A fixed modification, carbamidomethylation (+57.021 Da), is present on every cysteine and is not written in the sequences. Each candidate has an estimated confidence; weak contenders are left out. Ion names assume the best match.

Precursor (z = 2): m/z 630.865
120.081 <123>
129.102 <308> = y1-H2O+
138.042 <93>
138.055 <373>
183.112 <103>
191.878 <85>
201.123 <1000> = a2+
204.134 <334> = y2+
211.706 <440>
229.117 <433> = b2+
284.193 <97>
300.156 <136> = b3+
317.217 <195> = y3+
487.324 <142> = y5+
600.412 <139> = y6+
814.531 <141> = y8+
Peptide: DLAM(ox)TLLGIIGK [firm, 99%]
Mods: oxidation on M4
Formula: C56H101N13O17S
Theoretical neutral mass: 1259.7159 Da
Matched intensity: 68%
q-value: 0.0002
From protein: DUF1840 domain-containing protein (H16_A0158, Q0KFB1)
Position in protein: 18-29
Precursor neutral mass: 1259.715 Da
Residues the ladder does not order: D1-L2, T5-L6, G8-I9, G11-K12

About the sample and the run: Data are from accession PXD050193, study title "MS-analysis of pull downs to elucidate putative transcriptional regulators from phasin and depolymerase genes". The sample was taken from Cupriavidus necator H16. The sample: strain: Re2058/pCB113 (derived from H16); material: promoter pull-down eluate from crude protein extract; medium: mineral salts medium with canola oil and urea; treatment: promoter DNA pull-down. Protein digestion was performed with trypsin. Measurements were performed with Q Exactive HF as the instrument. Processing: isotope clusters collapsed and converted to charge 1; other peaks left as measured.